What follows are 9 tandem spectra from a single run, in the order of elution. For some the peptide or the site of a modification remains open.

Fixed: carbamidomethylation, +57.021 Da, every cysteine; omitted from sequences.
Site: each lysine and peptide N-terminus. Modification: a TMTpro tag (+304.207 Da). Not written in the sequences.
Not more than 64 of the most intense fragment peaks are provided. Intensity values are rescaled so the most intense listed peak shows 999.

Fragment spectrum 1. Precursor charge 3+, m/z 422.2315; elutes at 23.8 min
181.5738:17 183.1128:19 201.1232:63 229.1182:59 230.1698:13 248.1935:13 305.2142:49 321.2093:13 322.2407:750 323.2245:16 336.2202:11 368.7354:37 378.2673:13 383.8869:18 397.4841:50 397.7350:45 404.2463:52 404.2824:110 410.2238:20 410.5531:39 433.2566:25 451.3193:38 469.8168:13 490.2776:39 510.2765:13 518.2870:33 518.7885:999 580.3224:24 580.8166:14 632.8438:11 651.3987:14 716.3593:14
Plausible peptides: unassigned

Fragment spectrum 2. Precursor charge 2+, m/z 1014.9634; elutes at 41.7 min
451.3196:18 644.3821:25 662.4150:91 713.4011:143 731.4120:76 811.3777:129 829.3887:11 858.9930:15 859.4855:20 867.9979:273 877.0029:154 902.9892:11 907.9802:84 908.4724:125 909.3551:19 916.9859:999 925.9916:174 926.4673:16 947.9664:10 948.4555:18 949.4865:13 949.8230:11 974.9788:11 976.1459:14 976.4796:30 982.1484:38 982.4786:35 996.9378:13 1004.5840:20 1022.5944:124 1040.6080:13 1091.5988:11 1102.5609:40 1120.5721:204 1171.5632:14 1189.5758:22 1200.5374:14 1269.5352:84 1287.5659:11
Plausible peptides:
- RNS[+79.9663]S[+79.9663]PPPS[+79.9663]PNK (90%)
Formula: C65[13C]14H134N19[15N]4O32P3
Intensity explained: 24%
Bond coverage: 5 of 10
Order not fixed by the main ion series: R1-S3, P7-S8, P9-N10
Ion assignments:
451.3196 18 y_1
644.3821 25 b_3-H3PO4
662.4150 91 y_3
713.4011 143 unassigned
731.4120 76 unassigned
811.3777 129 b_4-H3PO4
829.3887 11 unassigned
858.9930 15 unassigned
859.4855 20 unassigned
867.9979 273 unassigned
877.0029 154 unassigned
902.9892 11 unassigned
907.9802 84 unassigned
908.4724 125 unassigned
909.3551 19 b_4
916.9859 999 unassigned
925.9916 174 unassigned
926.4673 16 y_5
947.9664 10 unassigned
948.4555 18 unassigned
949.4865 13 unassigned
949.8230 11 unassigned
974.9788 11 unassigned
976.1459 14 unassigned
976.4796 30 unassigned
982.1484 38 unassigned
982.4786 35 unassigned
996.9378 13 unassigned
1004.5840 20 unassigned
1022.5944 124 y_7-H3PO4
1040.6080 13 unassigned
1091.5988 11 unassigned
1102.5609 40 y_7-H2O
1120.5721 204 y_7
1171.5632 14 unassigned
1189.5758 22 unassigned
1200.5374 14 unassigned
1269.5352 84 b_8-H3PO4
1287.5659 11 y_8

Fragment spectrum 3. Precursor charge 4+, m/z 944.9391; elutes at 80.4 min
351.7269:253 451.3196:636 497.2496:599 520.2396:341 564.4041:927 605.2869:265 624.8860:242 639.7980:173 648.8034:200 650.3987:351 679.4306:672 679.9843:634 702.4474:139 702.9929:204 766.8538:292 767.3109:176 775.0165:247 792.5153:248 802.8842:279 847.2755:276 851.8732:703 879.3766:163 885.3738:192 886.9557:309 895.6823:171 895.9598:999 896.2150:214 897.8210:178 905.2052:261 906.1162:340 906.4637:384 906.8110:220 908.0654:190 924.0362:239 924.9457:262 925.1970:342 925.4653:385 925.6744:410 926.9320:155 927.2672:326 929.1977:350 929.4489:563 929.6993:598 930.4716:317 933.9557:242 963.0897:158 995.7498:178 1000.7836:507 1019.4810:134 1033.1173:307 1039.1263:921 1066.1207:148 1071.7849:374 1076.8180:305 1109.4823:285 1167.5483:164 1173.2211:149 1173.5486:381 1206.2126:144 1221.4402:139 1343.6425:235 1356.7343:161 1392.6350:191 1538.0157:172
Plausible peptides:
- SSGGREDSESPGT[+79.9663]QRSN[+0.9840]SSEASSGDFLDLK (35%)
- SSGGREDSES[+79.9663]PGTQRSNSSEASSGDFLDLK with an M+1 precursor (15%)
- SSGGREDSESPGT[+79.9663]Q[+0.9840]RSNSSEASSGDFLDLK (10%)
- SSGGREDSESPGTQRSNS[+79.9663]SEASSGDFLDLK with an M+1 precursor (5%)
- none of these (35%)
Ion assignments for the first candidate:
351.7269 253 unassigned
451.3196 636 y_1
497.2496 599 b_7^2
520.2396 341 unassigned
564.4041 927 y_2
605.2869 265 b_9^2
624.8860 242 unassigned
639.7980 173 b_10-H2O^2
648.8034 200 b_10^2
650.3987 351 unassigned
679.4306 672 y_3
679.9843 634 unassigned
702.4474 139 unassigned
702.9929 204 unassigned
766.8538 292 unassigned
767.3109 176 unassigned
775.0165 247 unassigned
792.5153 248 y_4
802.8842 279 unassigned
847.2755 276 unassigned
851.8732 703 unassigned
879.3766 163 unassigned
885.3738 192 unassigned
886.9557 309 unassigned
895.6823 171 unassigned
895.9598 999 unassigned
896.2150 214 unassigned
897.8210 178 unassigned
905.2052 261 unassigned
906.1162 340 unassigned
906.4637 384 unassigned
906.8110 220 unassigned
908.0654 190 unassigned
924.0362 239 unassigned
924.9457 262 unassigned
925.1970 342 unassigned
925.4653 385 unassigned
925.6744 410 unassigned
926.9320 155 unassigned
927.2672 326 unassigned
929.1977 350 unassigned
929.4489 563 unassigned
929.6993 598 unassigned
930.4716 317 unassigned
933.9557 242 unassigned
963.0897 158 unassigned
995.7498 178 b_26^3
1000.7836 507 unassigned
1019.4810 134 unassigned
1033.1173 307 unassigned
1039.1263 921 unassigned
1066.1207 148 unassigned
1071.7849 374 b_28^3
1076.8180 305 unassigned
1109.4823 285 b_29^3
1167.5483 164 unassigned
1173.2211 149 unassigned
1173.5486 381 unassigned
1206.2126 144 unassigned
1221.4402 139 unassigned
1343.6425 235 y_23-H3PO4^2
1356.7343 161 y_10
1392.6350 191 y_23^2
1538.0157 172 unassigned

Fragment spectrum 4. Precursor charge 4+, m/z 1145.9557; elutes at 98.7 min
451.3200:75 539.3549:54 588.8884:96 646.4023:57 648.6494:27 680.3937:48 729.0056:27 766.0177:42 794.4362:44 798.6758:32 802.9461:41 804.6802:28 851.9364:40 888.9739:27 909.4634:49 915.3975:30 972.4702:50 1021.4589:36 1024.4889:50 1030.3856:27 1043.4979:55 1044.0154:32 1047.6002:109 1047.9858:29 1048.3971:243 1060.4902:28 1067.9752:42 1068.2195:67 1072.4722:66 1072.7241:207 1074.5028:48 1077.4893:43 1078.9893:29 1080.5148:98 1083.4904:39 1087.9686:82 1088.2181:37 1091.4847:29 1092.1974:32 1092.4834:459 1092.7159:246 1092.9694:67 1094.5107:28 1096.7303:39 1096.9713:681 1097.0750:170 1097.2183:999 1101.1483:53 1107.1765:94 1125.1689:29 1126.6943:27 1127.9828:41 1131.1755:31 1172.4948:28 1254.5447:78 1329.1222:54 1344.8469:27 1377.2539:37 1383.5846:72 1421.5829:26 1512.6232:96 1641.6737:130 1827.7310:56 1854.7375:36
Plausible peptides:
- DFINDDDDEEEGEEDEGS[+79.9663]DS[+79.9663]GDS[+79.9663]EDDVGHKK (85%)
- none of these (15%)
Formula: C158[13C]21H272N39[15N]6O88P3
Intensity explained: 19%
Bond coverage: 15 of 30
Order not fixed by the main ion series: D1-I3, G12-E13, E14-D19, S20-D22, S23-D25, G28-K30
Ion assignments:
451.3200 75 y_1
539.3549 54 y_4^2
588.8884 96 y_5^2
646.4023 57 y_6^2
648.6494 27 unassigned
680.3937 48 b_3
729.0056 27 unassigned
766.0177 42 unassigned
794.4362 44 b_4
798.6758 32 unassigned
802.9461 41 y_9-H3PO4^2
804.6802 28 unassigned
851.9364 40 y_9^2
888.9739 27 y_11-H3PO4^2
909.4634 49 b_5
915.3975 30 unassigned
972.4702 50 y_12-H3PO4^2
1021.4589 36 y_12^2
1024.4889 50 b_6
1030.3856 27 unassigned
1043.4979 55 unassigned
1044.0154 32 unassigned
1047.6002 109 unassigned
1047.9858 29 unassigned
1048.3971 243 unassigned
1060.4902 28 unassigned
1067.9752 42 unassigned
1068.2195 67 unassigned
1072.4722 66 unassigned
1072.7241 207 unassigned
1074.5028 48 unassigned
1077.4893 43 unassigned
1078.9893 29 unassigned
1080.5148 98 unassigned
1083.4904 39 unassigned
1087.9686 82 unassigned
1088.2181 37 unassigned
1091.4847 29 unassigned
1092.1974 32 unassigned
1092.4834 459 unassigned
1092.7159 246 unassigned
1092.9694 67 unassigned
1094.5107 28 unassigned
1096.7303 39 unassigned
1096.9713 681 unassigned
1097.0750 170 unassigned
1097.2183 999 unassigned
1101.1483 53 unassigned
1107.1765 94 unassigned
1125.1689 29 unassigned
1126.6943 27 unassigned
1127.9828 41 unassigned
1131.1755 31 unassigned
1172.4948 28 unassigned
1254.5447 78 b_8
1329.1222 54 unassigned
1344.8469 27 unassigned
1377.2539 37 unassigned
1383.5846 72 b_9
1421.5829 26 y_20-H3PO4^2
1512.6232 96 b_10
1641.6737 130 b_11
1827.7310 56 b_13
1854.7375 36 unassigned

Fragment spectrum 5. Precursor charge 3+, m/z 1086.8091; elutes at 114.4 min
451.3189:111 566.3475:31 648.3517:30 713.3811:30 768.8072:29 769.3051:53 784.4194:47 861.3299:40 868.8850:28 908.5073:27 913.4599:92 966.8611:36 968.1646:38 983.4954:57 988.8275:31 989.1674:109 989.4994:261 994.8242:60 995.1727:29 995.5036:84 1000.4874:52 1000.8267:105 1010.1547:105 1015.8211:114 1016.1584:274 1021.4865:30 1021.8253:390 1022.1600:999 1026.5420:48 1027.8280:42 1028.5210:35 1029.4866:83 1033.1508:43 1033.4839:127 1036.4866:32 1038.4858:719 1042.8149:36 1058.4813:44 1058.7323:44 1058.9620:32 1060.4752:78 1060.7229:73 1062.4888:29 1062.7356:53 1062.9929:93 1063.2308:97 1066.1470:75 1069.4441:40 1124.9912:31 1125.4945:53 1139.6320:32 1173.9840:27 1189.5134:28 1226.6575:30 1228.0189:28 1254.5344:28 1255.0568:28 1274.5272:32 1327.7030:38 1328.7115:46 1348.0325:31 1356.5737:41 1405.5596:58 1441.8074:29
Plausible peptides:
- ASTTRHS[+79.9663]S[+79.9663]EDS[+79.9663]DITSLIEAM[+15.9949]DK (25%)
- AS[+79.9663]TTRHS[+79.9663]SEDS[+79.9663]DITSLIEAM[+15.9949]DK (10%)
- AS[+79.9663]TTRHSS[+79.9663]EDS[+79.9663]DITSLIEAM[+15.9949]DK (10%)
- ASTT[+79.9663]RHS[+79.9663]SEDS[+79.9663]DITSLIEAM[+15.9949]DK (5%)
- none of these (50%)
Too few site-determining ions to place the modification firmly.
Ion assignments for the first candidate:
451.3189 111 y_1
566.3475 31 y_2
648.3517 30 unassigned
713.3811 30 y_3
768.8072 29 b_10^2
769.3051 53 unassigned
784.4194 47 y_4
861.3299 40 unassigned
868.8850 28 unassigned
908.5073 27 unassigned
913.4599 92 y_5
966.8611 36 unassigned
968.1646 38 unassigned
983.4954 57 unassigned
988.8275 31 unassigned
989.1674 109 unassigned
989.4994 261 unassigned
994.8242 60 unassigned
995.1727 29 unassigned
995.5036 84 unassigned
1000.4874 52 unassigned
1000.8267 105 unassigned
1010.1547 105 unassigned
1015.8211 114 unassigned
1016.1584 274 unassigned
1021.4865 30 unassigned
1021.8253 390 unassigned
1022.1600 999 unassigned
1026.5420 48 y_6
1027.8280 42 unassigned
1028.5210 35 unassigned
1029.4866 83 unassigned
1033.1508 43 unassigned
1033.4839 127 unassigned
1036.4866 32 unassigned
1038.4858 719 unassigned
1042.8149 36 unassigned
1058.4813 44 unassigned
1058.7323 44 unassigned
1058.9620 32 unassigned
1060.4752 78 unassigned
1060.7229 73 unassigned
1062.4888 29 unassigned
1062.7356 53 unassigned
1062.9929 93 unassigned
1063.2308 97 unassigned
1066.1470 75 unassigned
1069.4441 40 unassigned
1124.9912 31 unassigned
1125.4945 53 unassigned
1139.6320 32 y_7
1173.9840 27 unassigned
1189.5134 28 unassigned
1226.6575 30 y_8
1228.0189 28 unassigned
1254.5344 28 unassigned
1255.0568 28 unassigned
1274.5272 32 b_8-H2O
1327.7030 38 y_9
1328.7115 46 y_9 13C
1348.0325 31 y_19^2
1356.5737 41 unassigned
1405.5596 58 unassigned
1441.8074 29 unassigned

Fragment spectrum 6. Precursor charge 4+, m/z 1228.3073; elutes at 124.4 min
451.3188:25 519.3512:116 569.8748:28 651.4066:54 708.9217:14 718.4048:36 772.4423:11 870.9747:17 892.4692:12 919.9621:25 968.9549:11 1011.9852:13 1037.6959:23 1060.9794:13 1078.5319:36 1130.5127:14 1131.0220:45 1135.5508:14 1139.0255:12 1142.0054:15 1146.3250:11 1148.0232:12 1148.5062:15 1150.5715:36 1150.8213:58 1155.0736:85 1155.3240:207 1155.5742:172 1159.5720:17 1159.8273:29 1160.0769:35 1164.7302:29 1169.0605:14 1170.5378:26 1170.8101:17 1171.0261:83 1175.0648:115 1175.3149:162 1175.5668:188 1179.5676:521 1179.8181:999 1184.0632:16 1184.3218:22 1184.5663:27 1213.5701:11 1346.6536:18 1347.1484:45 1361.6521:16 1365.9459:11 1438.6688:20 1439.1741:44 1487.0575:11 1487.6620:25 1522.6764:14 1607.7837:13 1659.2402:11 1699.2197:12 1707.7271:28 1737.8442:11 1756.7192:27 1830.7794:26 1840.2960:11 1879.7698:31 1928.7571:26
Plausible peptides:
- QLGDSSGEGPEFVEEEEEVALRS[+79.9663]DS[+79.9663]EGS[+79.9663]DYTPGKK (85%)
- none of these (15%)
Formula: C181[13C]21H319N44[15N]6O84P3
Intensity explained: 16%
Bond coverage: 13 of 34
Order not fixed by the main ion series: Q1-D4, G7-E8, P10-E11, F12-V13, E14-R22, S23-D24, S25-S28, P32-K34
Ion assignments:
451.3188 25 y_1
519.3512 116 y_4^2
569.8748 28 y_5^2
651.4066 54 y_6^2
708.9217 14 y_7^2
718.4048 36 b_4
772.4423 11 unassigned
870.9747 17 unassigned
892.4692 12 b_6
919.9621 25 y_11-H3PO4^2
968.9549 11 y_11^2
1011.9852 13 unassigned
1037.6959 23 y_4
1060.9794 13 y_13-H3PO4^2
1078.5319 36 b_8
1130.5127 14 unassigned
1131.0220 45 unassigned
1135.5508 14 b_9
1139.0255 12 y_14-H3PO4^2
1142.0054 15 unassigned
1146.3250 11 unassigned
1148.0232 12 unassigned
1148.5062 15 unassigned
1150.5715 36 unassigned
1150.8213 58 unassigned
1155.0736 85 unassigned
1155.3240 207 unassigned
1155.5742 172 unassigned
1159.5720 17 unassigned
1159.8273 29 unassigned
1160.0769 35 unassigned
1164.7302 29 unassigned
1169.0605 14 unassigned
1170.5378 26 unassigned
1170.8101 17 unassigned
1171.0261 83 unassigned
1175.0648 115 unassigned
1175.3149 162 unassigned
1175.5668 188 unassigned
1179.5676 521 unassigned
1179.8181 999 unassigned
1184.0632 16 unassigned
1184.3218 22 unassigned
1184.5663 27 unassigned
1213.5701 11 unassigned
1346.6536 18 b_22^2
1347.1484 45 b_22^2 13C
1361.6521 16 b_11
1365.9459 11 unassigned
1438.6688 20 b_24-H3PO4^2
1439.1741 44 b_24-H3PO4^2 13C
1487.0575 11 unassigned
1487.6620 25 b_24^2
1522.6764 14 unassigned
1607.7837 13 b_13
1659.2402 11 unassigned
1699.2197 12 unassigned
1707.7271 28 unassigned
1737.8442 11 unassigned
1756.7192 27 unassigned
1830.7794 26 unassigned
1840.2960 11 unassigned
1879.7698 31 unassigned
1928.7571 26 b_31-NH3^2

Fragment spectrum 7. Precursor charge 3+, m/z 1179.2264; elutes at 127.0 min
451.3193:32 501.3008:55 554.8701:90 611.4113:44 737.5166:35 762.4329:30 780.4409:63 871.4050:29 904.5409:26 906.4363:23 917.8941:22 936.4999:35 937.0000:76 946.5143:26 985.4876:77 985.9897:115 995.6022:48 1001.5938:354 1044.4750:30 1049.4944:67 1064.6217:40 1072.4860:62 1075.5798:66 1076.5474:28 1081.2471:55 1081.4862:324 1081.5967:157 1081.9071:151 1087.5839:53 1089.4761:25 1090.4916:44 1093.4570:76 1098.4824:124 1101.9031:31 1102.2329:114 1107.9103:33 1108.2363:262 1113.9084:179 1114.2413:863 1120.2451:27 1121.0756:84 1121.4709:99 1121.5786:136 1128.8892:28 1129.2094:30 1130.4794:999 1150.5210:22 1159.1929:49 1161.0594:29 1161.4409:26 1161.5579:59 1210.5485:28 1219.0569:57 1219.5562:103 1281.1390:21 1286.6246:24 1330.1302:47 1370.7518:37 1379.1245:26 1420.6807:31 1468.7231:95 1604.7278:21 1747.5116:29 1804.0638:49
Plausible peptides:
- TISSSPS[+79.9663]IES[+79.9663]LPGGREFTGS[+79.9663]PPPSATK (65%)
- TISSS[+79.9663]PSIES[+79.9663]LPGGREFTGS[+79.9663]PPPSATK (10%)
- TISSSPS[+79.9663]IES[+79.9663]LPGGREFT[+79.9663]GSPPPSATK (5%)
- none of these (20%)
Too few site-determining ions to place the modification firmly.
Ion assignments for the first candidate:
451.3193 32 y_1
501.3008 55 y_7^2
554.8701 90 unassigned
611.4113 44 unassigned
737.5166 35 unassigned
762.4329 30 b_5-H2O
780.4409 63 b_5
871.4050 29 unassigned
904.5409 26 y_6
906.4363 23 unassigned
917.8941 22 unassigned
936.4999 35 y_16-H3PO4^2
937.0000 76 y_16-H3PO4^2 13C
946.5143 26 b_7-H3PO4
985.4876 77 y_16^2
985.9897 115 y_16^2 13C
995.6022 48 unassigned
1001.5938 354 y_7
1044.4750 30 unassigned
1049.4944 67 unassigned
1064.6217 40 unassigned
1072.4860 62 unassigned
1075.5798 66 unassigned
1076.5474 28 y_18-H3PO4^2
1081.2471 55 unassigned
1081.4862 324 unassigned
1081.5967 157 unassigned
1081.9071 151 unassigned
1087.5839 53 unassigned
1089.4761 25 unassigned
1090.4916 44 unassigned
1093.4570 76 unassigned
1098.4824 124 unassigned
1101.9031 31 unassigned
1102.2329 114 unassigned
1107.9103 33 unassigned
1108.2363 262 unassigned
1113.9084 179 unassigned
1114.2413 863 unassigned
1120.2451 27 unassigned
1121.0756 84 unassigned
1121.4709 99 unassigned
1121.5786 136 unassigned
1128.8892 28 unassigned
1129.2094 30 unassigned
1130.4794 999 unassigned
1150.5210 22 unassigned
1159.1929 49 unassigned
1161.0594 29 unassigned
1161.4409 26 unassigned
1161.5579 59 unassigned
1210.5485 28 unassigned
1219.0569 57 b_20-H3PO4^2
1219.5562 103 b_20-H3PO4^2 13C
1281.1390 21 unassigned
1286.6246 24 b_9
1330.1302 47 unassigned
1370.7518 37 unassigned
1379.1245 26 unassigned
1420.6807 31 unassigned
1468.7231 95 b_11-H3PO4
1604.7278 21 unassigned
1747.5116 29 unassigned
1804.0638 49 unassigned

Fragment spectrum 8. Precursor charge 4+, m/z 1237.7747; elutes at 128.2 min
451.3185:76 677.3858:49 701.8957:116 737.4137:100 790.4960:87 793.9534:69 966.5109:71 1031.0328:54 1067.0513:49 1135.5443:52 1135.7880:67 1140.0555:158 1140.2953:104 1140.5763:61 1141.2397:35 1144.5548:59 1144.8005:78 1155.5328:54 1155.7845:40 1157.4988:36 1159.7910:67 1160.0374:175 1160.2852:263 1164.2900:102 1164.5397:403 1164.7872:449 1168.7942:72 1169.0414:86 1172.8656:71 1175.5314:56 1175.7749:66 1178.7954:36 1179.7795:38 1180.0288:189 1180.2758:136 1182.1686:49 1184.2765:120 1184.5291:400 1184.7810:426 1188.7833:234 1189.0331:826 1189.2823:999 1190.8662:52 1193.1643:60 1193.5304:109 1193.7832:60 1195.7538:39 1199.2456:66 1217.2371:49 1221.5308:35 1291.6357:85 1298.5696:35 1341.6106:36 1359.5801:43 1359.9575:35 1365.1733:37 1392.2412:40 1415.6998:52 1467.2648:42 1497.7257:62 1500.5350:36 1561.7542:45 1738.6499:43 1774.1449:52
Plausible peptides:
- RTDS[+79.9663]THS[+79.9663]S[+79.9663]NES[+79.9663]EYTFSSEFAETEDIAPRTEEPIEK (25%)
- RTDS[+79.9663]T[+79.9663]HS[+79.9663]SNES[+79.9663]EYTFSSEFAETEDIAPRTEEPIEK (15%)
- RTDS[+79.9663]T[+79.9663]HSS[+79.9663]NES[+79.9663]EYTFSSEFAETEDIAPRTEEPIEK (15%)
- RTDST[+79.9663]HS[+79.9663]S[+79.9663]NES[+79.9663]EYTFSSEFAETEDIAPRTEEPIEK (10%)
- none of these (35%)
Too few site-determining ions to place the modification firmly.
Ion assignments for the first candidate:
451.3185 76 y_1
677.3858 49 b_3
701.8957 116 y_9^2
737.4137 100 y_10^2
790.4960 87 y_4
793.9534 69 y_11^2
966.5109 71 y_14^2
1031.0328 54 y_15^2
1067.0513 49 unassigned
1135.5443 52 unassigned
1135.7880 67 unassigned
1140.0555 158 unassigned
1140.2953 104 unassigned
1140.5763 61 unassigned
1141.2397 35 unassigned
1144.5548 59 unassigned
1144.8005 78 unassigned
1155.5328 54 unassigned
1155.7845 40 unassigned
1157.4988 36 unassigned
1159.7910 67 unassigned
1160.0374 175 unassigned
1160.2852 263 unassigned
1164.2900 102 unassigned
1164.5397 403 unassigned
1164.7872 449 unassigned
1168.7942 72 unassigned
1169.0414 86 unassigned
1172.8656 71 unassigned
1175.5314 56 unassigned
1175.7749 66 unassigned
1178.7954 36 unassigned
1179.7795 38 unassigned
1180.0288 189 unassigned
1180.2758 136 unassigned
1182.1686 49 unassigned
1184.2765 120 unassigned
1184.5291 400 unassigned
1184.7810 426 unassigned
1188.7833 234 unassigned
1189.0331 826 unassigned
1189.2823 999 unassigned
1190.8662 52 unassigned
1193.1643 60 unassigned
1193.5304 109 unassigned
1193.7832 60 unassigned
1195.7538 39 unassigned
1199.2456 66 unassigned
1217.2371 49 unassigned
1221.5308 35 unassigned
1291.6357 85 y_20^2
1298.5696 35 unassigned
1341.6106 36 unassigned
1359.5801 43 unassigned
1359.9575 35 unassigned
1365.1733 37 y_21^2
1392.2412 40 unassigned
1415.6998 52 y_22^2
1467.2648 42 unassigned
1497.7257 62 unassigned
1500.5350 36 unassigned
1561.7542 45 y_24^2
1738.6499 43 unassigned
1774.1449 52 unassigned

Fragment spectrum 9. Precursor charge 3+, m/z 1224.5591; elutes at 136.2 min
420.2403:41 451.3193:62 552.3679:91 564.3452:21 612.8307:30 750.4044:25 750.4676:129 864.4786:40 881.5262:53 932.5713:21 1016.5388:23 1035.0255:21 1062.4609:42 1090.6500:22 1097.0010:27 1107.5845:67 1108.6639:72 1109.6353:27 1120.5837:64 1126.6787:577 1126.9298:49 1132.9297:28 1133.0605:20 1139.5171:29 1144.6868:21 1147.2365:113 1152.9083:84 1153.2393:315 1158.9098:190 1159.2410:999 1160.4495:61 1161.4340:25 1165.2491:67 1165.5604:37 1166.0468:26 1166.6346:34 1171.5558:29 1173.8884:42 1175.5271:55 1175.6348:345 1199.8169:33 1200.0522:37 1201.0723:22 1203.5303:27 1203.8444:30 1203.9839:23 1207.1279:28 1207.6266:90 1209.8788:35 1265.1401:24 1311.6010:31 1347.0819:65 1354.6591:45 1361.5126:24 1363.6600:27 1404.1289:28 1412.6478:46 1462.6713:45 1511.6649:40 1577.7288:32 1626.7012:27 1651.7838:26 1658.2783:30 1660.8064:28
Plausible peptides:
- DS[+79.9663]QENSDAELSS[+79.9663]SEYIRADLDTLDTK with an M+1 precursor (20%)
- DS[+79.9663]QENSDAELSSS[+79.9663]EYIRADLDTLDTK with an M+1 precursor (15%)
- DSQENS[+79.9663]DAELSS[+79.9663]SEYIRADLDTLDTK with an M+1 precursor (15%)
- DSQENS[+79.9663]DAELSSS[+79.9663]EYIRADLDTLDTK with an M+1 precursor (15%)
- none of these (35%)
Too few site-determining ions to place the modification firmly.
Ion assignments for the first candidate:
420.2403 41 b_1
451.3193 62 y_1
552.3679 91 y_2
564.3452 21 unassigned
612.8307 30 y_8^2
750.4044 25 unassigned
750.4676 129 unassigned
864.4786 40 y_12^2
881.5262 53 y_5
932.5713 21 unassigned
1016.5388 23 unassigned
1035.0255 21 unassigned
1062.4609 42 b_7-H3PO4
1090.6500 22 unassigned
1097.0010 27 unassigned
1107.5845 67 unassigned
1108.6639 72 unassigned
1109.6353 27 y_7
1120.5837 64 unassigned
1126.6787 577 unassigned
1126.9298 49 unassigned
1132.9297 28 unassigned
1133.0605 20 unassigned
1139.5171 29 unassigned
1144.6868 21 unassigned
1147.2365 113 unassigned
1152.9083 84 unassigned
1153.2393 315 unassigned
1158.9098 190 unassigned
1159.2410 999 unassigned
1160.4495 61 b_7
1161.4340 25 unassigned
1165.2491 67 unassigned
1165.5604 37 unassigned
1166.0468 26 unassigned
1166.6346 34 unassigned
1171.5558 29 unassigned
1173.8884 42 unassigned
1175.5271 55 unassigned
1175.6348 345 unassigned
1199.8169 33 unassigned
1200.0522 37 unassigned
1201.0723 22 unassigned
1203.5303 27 unassigned
1203.8444 30 unassigned
1203.9839 23 unassigned
1207.1279 28 y_19-H3PO4^2
1207.6266 90 y_8-NH3
1209.8788 35 unassigned
1265.1401 24 unassigned
1311.6010 31 unassigned
1347.0819 65 unassigned
1354.6591 45 unassigned
1361.5126 24 unassigned
1363.6600 27 unassigned
1404.1289 28 unassigned
1412.6478 46 unassigned
1462.6713 45 b_11-H3PO4
1511.6649 40 unassigned
1577.7288 32 unassigned
1626.7012 27 unassigned
1651.7838 26 unassigned
1658.2783 30 unassigned
1660.8064 28 unassigned

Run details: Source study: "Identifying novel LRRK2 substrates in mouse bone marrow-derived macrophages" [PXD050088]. Sample species: Mus musculus. The sample: material: bone marrow-derived macrophages. Protease: trypsin. The instrument was Orbitrap Eclipse, and the fragmentation method was CID.